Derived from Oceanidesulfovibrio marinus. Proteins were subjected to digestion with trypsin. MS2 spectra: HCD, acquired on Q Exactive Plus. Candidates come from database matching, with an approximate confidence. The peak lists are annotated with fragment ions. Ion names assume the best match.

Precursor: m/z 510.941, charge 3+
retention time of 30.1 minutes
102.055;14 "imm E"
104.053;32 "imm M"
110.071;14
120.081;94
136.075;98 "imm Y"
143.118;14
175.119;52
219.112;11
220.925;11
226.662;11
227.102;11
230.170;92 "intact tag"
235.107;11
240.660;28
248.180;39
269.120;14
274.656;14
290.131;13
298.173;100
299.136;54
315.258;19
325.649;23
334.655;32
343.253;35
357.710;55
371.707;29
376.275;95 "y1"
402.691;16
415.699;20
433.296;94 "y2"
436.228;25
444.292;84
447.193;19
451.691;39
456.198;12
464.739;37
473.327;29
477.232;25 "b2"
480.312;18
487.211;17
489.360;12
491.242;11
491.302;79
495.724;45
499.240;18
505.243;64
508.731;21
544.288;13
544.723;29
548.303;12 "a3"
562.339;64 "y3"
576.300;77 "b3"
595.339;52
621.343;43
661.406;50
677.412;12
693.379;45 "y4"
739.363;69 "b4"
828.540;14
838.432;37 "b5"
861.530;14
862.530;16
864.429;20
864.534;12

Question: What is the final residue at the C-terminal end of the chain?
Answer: K, lysine.

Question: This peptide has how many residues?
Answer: Residues: 9.

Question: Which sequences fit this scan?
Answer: [TMT6plex]-SC[Carbamidomethyl]VYVMEGK[TMT6plex] 0.99

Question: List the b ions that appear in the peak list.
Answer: b2, b3, b4 and b5.

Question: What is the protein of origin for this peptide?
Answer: Chaperone protein DnaK (dnaK, A0A6P1ZEN0), residues 14 to 22.